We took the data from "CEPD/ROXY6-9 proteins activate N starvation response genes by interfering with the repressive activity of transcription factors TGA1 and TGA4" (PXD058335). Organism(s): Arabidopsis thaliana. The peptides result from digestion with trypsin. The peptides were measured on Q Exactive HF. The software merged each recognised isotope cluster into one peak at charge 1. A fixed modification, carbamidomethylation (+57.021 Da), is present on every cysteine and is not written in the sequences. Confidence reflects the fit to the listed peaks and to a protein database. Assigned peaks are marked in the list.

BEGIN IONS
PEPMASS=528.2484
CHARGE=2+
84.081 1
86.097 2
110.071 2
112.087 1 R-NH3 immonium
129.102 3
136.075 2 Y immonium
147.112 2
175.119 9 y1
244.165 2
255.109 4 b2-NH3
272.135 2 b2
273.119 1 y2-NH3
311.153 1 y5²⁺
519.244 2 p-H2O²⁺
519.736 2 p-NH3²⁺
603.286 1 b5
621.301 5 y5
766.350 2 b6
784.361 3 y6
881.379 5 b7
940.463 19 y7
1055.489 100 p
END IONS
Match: DRYPAYDR
Match confidence: 99%
Modifications: none
Precursor error: -0.9 ppm
Share of listed intensity explained: 93%
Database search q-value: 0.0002
Neutral mass: 1054.482 Da
Order taken from the database: P4-A5